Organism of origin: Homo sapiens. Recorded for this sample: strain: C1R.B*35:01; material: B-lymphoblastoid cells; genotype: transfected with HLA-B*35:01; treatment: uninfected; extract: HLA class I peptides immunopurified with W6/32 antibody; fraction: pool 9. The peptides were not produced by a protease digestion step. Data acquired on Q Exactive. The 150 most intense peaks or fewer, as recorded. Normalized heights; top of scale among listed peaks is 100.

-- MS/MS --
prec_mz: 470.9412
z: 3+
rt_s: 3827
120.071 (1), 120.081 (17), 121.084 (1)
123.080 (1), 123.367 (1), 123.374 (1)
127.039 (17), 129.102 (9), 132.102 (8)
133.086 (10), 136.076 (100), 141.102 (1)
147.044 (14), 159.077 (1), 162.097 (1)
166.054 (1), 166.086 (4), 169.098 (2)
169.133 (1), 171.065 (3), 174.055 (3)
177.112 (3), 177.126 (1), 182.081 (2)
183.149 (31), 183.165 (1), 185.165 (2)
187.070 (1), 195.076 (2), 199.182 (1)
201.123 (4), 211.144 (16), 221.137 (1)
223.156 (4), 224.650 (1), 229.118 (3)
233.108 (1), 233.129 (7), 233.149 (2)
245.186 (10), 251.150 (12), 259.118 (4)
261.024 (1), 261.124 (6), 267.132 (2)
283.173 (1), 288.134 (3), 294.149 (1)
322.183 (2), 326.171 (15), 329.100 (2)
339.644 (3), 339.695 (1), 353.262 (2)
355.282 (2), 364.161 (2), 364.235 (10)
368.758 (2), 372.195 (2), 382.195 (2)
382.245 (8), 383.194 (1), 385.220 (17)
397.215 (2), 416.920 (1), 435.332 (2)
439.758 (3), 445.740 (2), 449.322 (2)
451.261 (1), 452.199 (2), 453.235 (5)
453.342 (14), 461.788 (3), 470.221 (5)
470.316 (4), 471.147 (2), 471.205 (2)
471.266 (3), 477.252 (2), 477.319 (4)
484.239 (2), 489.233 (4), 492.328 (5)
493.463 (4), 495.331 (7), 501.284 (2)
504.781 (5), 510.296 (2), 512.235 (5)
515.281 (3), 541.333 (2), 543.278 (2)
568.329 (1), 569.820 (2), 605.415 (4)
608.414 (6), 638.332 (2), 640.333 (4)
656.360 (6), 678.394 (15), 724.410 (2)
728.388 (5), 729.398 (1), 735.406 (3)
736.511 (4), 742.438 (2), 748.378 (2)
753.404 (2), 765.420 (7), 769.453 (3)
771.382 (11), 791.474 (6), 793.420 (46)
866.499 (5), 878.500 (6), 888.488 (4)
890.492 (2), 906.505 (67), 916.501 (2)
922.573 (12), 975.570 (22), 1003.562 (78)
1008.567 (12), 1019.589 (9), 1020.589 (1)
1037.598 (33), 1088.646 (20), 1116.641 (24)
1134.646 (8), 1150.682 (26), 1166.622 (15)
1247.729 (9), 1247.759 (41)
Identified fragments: 136.076: Imm-Y, 1037.598: y9, 1150.682: y10, 1166.622: b10, 326.171: PLD internal, 922.573: y8, 364.235: y3-H2O, 245.186: y2, 1247.729: y11, 1019.589: y9-H2O, 132.102: y1, 382.245: y3, 495.331: y4, 233.129: a2, 608.414: y5, 261.124: b2, 512.235: PLDGE internal, 492.328: KILH internal, 736.511: y6, 640.333: PLDGEK internal, 489.233: b4, 477.319: y4-H2O, 461.788: y8²⁺, 515.281: b9²⁺, 368.758: y6²⁺, 510.296: y9-H2O²⁺, 383.194: PLDG internal, 1020.589: y9-H2O isotope
Proposed sequence: YPLDGEKILHIL
ID confidence: 0.99
Mods: none
Molecular formula: C67H107N15O18
Cleavages seen: 10 of 11
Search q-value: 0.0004